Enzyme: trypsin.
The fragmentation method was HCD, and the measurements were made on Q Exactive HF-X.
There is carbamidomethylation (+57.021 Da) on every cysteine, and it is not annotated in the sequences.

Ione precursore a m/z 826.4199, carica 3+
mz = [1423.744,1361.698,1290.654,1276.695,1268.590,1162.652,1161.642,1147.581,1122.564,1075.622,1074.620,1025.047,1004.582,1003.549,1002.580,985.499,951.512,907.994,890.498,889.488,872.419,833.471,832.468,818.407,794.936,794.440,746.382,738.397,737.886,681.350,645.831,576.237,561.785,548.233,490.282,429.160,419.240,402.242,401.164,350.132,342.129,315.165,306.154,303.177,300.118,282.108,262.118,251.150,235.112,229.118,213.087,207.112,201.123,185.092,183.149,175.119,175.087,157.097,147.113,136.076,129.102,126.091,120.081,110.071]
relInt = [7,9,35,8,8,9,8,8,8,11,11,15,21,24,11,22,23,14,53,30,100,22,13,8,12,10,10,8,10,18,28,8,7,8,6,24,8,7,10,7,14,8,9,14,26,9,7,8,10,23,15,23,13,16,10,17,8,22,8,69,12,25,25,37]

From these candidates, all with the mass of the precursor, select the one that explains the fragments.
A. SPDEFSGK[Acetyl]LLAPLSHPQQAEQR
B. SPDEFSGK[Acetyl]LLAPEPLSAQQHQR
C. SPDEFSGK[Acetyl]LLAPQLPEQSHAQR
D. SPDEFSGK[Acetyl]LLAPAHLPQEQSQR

D

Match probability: 0.99
Marked peaks: {"y(7)+": 872.419, "imm. H": 110.071, "y(11)+": 1290.654, "y(11)++": 645.831, "b(3)+": 300.118, "imm. F": 120.081, "imm. K(ac)-NH3": 126.091, "b(4)+": 429.160, "y(17)++": 951.512, "y(8)+": 985.499, "a(2)+": 157.097, "y(12)++": 681.350, "y(1)+": 175.119, "b(2)+": 185.092, "y(18)++": 1025.047, "internal-PD": 213.087, "y(2)+": 303.177, "y(16)++": 907.994, "internal-PDE": 342.129, "y(14)++ isotope": 794.936, "y(14)++": 794.440, "a(4)+": 401.164, "y(13)++": 737.886, "y(12)+": 1361.698, "internal-PAH": 306.154, "b(3)-H2O+": 282.108, "internal-SGK[Acetyl]": 315.165, "internal-HL": 251.150, "y(9)+": 1122.564, "internal-PAHL": 419.240, "y(9)++": 561.785}